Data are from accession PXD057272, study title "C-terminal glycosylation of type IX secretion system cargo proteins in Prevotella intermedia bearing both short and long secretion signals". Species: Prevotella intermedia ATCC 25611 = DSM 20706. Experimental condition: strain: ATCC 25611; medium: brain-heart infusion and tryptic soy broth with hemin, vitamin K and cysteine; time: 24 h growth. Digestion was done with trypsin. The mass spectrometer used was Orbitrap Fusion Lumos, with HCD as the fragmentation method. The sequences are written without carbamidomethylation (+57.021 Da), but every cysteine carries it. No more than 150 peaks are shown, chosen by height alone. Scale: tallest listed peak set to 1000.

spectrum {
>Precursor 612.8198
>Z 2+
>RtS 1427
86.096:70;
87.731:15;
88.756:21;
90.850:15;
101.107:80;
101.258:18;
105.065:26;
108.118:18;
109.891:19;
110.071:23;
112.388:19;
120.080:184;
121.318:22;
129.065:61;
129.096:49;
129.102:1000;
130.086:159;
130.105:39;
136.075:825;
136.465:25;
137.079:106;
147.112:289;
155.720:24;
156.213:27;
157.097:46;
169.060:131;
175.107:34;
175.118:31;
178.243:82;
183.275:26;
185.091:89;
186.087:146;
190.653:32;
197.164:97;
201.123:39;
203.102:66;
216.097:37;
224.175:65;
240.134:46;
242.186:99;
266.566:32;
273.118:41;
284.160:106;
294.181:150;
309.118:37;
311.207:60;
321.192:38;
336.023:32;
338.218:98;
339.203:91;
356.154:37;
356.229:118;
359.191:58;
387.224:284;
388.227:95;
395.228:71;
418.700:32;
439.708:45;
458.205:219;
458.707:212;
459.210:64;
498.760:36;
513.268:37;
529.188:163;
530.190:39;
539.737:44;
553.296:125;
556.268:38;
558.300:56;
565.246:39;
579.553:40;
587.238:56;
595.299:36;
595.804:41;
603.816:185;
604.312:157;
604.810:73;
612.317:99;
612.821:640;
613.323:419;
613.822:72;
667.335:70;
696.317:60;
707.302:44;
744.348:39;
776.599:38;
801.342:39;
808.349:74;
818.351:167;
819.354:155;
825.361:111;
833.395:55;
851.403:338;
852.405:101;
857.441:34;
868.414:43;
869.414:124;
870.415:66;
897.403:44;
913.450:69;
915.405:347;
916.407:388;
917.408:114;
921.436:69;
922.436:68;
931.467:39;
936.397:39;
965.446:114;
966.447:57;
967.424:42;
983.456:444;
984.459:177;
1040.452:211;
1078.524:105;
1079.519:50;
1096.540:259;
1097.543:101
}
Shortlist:
1. KLNW[Oxidation]NGTTFK (90%)
Modifications: oxidation on W4
Monoisotopic mass: 1223.6299 Da
Explained intensity: 50%
Observed mass: 1223.625 Da
Annotated peaks: 86.096 = imm. L/I | 101.107 = a1 | 120.080 = imm. F | 129.102 = y1-H2O | 130.086 = y1-NH3 | 130.105 = y1-H2O M+1 | 147.112 = y1 | 224.175 = b2-H2O | 242.186 = b2 | 273.118 = internal-NGT | 294.181 = y2 | 338.218 = b3-H2O | 339.203 = b3-NH3 | 356.229 = b3 | 395.228 = y3 | 553.296 = y5 | 558.300 = b4 | 603.816 = prec-H2O^2+ | 604.312 = prec-H2O^2+ M+1 | 604.810 = prec-H2O^2+ M+2 | 612.821 = prec^2+ | 613.323 = prec^2+ M+1 | 613.822 = prec^2+ M+2 | 667.335 = y6 | 851.403 = y7-H2O | 852.405 = y7-H2O M+1 | 869.414 = y7 | 870.415 = y7 M+1 | 913.450 = b8-H2O | 931.467 = b8 | 965.446 = y8-H2O | 966.447 = y8-H2O M+1 | 983.456 = y8 | 984.459 = y8 M+1 | 1078.524 = b9 | 1079.519 = b9 M+1 | 1096.540 = y9 | 1097.543 = y9 M+1